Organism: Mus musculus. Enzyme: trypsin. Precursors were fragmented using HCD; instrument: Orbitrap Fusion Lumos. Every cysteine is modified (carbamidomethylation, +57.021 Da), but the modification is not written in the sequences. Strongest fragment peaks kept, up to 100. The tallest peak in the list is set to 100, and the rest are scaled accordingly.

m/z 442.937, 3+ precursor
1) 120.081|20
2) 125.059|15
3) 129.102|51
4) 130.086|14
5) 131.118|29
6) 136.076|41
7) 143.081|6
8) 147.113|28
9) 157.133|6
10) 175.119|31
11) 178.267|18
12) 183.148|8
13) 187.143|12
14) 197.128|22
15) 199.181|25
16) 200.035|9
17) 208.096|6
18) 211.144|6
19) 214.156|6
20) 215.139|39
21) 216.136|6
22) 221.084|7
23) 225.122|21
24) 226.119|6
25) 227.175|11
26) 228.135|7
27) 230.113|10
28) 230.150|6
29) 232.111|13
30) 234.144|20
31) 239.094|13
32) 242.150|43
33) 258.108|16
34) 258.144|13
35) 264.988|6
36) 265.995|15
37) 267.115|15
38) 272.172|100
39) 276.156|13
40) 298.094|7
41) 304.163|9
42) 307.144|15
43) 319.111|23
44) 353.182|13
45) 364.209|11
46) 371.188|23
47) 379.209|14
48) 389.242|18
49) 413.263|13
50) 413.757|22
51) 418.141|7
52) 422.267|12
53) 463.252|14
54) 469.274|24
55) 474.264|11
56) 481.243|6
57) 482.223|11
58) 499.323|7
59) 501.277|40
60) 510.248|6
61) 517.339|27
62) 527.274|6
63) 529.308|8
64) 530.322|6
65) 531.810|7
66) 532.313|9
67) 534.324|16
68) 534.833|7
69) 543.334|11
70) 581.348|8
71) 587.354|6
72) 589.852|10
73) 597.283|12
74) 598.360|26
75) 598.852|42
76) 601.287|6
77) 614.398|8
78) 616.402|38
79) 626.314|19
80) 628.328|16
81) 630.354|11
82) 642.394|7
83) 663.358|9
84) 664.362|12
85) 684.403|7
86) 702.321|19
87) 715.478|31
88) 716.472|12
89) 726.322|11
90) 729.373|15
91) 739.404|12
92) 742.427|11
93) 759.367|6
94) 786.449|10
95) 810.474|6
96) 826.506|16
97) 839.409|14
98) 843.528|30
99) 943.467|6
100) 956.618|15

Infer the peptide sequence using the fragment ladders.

The precursor at m/z 442.937 with charge 3+ has a neutral mass of 1325.789 Da.

Reading the y ions from the C-terminus, with water plus a proton (19.018) as the start:
y1 147.113: +128.095 = K
y2 276.156: +129.043 = E
y3 389.242: +113.086 = L/I
y4 517.339: +128.097 = K
y5 616.402: +99.063 = V
y6 715.478: +99.076 = V
y7 843.528: +128.050 = Q
y8 956.618: +113.090 = L/I
MH+ minus the last y ion: 370.18 = an open gap

Beginning at a proton (1.007), read the b ions from the N-terminus:
b2 242.150: +241.143 = perhaps L/I + Q (order unknown)
b3 371.188: +129.038 = E
b ion 810.474: +439.286 = an open gap

Combined: <241.143>ELQVVKLEK. These steps give only the mass of each gap. L is written for L/I.

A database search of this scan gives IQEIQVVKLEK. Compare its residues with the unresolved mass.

Gap 241.143 -> IQ (241.143)
Whole peptide: calculated 1325.792 Da, measured 1325.789.

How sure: 99%
Peaks accounted for: 129.10 y1-H2O; 130.09 y1-NH3; 147.11 y1; 214.16 a2; 225.12 b2-NH3; 242.15 b2; 258.14 y2-H2O; 276.16 y2; 353.18 b3-H2O; 371.19 b3; 389.24 y3; 413.26 y7-H2O++; 413.76 y7-NH3++; 422.27 y7++; 499.32 y4-H2O; 517.34 y4; 534.32 y9-H2O++; 543.33 y9++; 598.36 y10-H2O++; 598.85 y10-NH3++; 616.40 y5; 715.48 y6; 810.47 b7; 826.51 y7-NH3; 843.53 y7; 956.62 y8